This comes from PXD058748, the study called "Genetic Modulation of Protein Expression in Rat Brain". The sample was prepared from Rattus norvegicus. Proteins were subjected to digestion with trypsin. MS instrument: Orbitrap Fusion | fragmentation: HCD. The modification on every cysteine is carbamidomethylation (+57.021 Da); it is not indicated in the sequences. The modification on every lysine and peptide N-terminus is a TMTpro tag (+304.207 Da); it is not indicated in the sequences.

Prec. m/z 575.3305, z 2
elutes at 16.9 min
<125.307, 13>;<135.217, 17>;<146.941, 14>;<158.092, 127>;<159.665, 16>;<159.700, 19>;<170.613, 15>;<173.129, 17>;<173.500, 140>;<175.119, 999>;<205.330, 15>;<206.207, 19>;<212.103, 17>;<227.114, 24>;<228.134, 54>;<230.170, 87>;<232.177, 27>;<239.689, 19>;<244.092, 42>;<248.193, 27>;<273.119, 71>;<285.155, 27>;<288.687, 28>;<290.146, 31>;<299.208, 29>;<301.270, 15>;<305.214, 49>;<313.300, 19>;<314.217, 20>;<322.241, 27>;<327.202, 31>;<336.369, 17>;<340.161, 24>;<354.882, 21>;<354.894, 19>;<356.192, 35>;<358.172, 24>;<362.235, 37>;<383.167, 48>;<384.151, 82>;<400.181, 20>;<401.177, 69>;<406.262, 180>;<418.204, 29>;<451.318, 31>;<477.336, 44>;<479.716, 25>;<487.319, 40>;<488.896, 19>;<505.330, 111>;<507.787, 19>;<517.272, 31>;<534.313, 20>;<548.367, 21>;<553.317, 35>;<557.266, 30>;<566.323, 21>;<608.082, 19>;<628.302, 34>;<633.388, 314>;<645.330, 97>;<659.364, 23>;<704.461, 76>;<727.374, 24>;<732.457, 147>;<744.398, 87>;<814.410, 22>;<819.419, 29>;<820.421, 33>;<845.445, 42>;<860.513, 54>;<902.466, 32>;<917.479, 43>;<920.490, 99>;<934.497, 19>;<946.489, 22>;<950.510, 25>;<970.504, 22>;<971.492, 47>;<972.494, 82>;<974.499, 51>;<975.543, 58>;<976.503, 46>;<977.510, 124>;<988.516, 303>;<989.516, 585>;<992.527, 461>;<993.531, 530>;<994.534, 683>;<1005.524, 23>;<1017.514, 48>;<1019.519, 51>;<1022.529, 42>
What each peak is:
175.119: y1
290.146: y2
418.204: y3
517.272: y4
645.330: y6
744.398: y7
406.262: b1
505.330: b2
633.388: b4
732.457: b5
860.513: b6
975.543: b7
158.092: y1-NH3
273.119: y2-NH3
401.177: y3-NH3
557.266: y5-NH3
628.302: y6-NH3
727.374: y7-NH3
487.319: b2-H2O
477.336: a2
548.367: a3
704.461: a5
566.323: parent-H2O(2+)
228.134: internal-VAG
285.155: internal-GVQ
327.202: internal-VAGV
356.192: internal-AGVQ
400.181: internal-GVQD
305.214: whole tag
First choice: TVAGVQDR
Estimated probability: 99%
Mods: only the fixed ones
Share of listed intensity explained: 39%
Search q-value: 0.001
Protein match: Protein tweety homolog (Ttyh3, A0A0G2K0W3)
Protein's organism: Rattus norvegicus
Neutral mass: 1148.646 Da